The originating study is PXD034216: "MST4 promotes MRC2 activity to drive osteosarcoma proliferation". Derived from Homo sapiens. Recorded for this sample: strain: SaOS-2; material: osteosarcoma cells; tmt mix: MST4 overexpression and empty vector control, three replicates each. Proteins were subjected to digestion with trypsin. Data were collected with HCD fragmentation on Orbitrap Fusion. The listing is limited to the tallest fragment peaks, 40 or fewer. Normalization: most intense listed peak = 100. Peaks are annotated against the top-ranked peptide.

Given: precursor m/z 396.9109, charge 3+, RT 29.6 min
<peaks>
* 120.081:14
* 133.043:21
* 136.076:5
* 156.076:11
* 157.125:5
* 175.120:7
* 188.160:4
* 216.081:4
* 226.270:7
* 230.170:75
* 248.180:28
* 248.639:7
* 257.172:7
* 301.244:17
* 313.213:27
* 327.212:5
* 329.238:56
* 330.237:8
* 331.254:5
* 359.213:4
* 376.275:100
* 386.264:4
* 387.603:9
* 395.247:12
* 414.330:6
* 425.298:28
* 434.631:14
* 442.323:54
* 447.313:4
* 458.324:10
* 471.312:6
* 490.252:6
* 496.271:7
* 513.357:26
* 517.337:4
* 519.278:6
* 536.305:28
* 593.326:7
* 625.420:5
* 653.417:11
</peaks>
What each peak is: {"376.275": "y1 +K[TMT6plex]", "536.305": "y2 +C[Carbamidomethyl]", "593.326": "y3 +G", "329.238": "b1 +[TMT6plex]-V", "442.323": "b2 +I", "513.357": "b3 +A", "653.417": "b5 +T[Dehydrated]G", "519.278": "y2-17", "301.244": "a1", "414.330": "a2", "625.420": "a5", "133.043": "imm C(cam)", "230.170": "intact tag"}
Leading candidate: [TMT6plex]-VIAT[Dehydrated]GC[Carbamidomethyl]K[TMT6plex]
Confidence in the match: 90%
Mods: a TMT 6/10/11-plex tag on the N-terminus, dehydration on T4, carbamidomethylation on C6 and a TMT 6/10/11-plex tag on K7 | Calculated mass: 1187.7102 Da | Bonds covered: 6 of 6 | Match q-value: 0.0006 | Protein: Methenyltetrahydrofolate synthase domain-containing protein (MTHFSD, Q2M296) | Position in protein: 210-216 | Species: Homo sapiens | Measured neutral mass: 1187.711 Da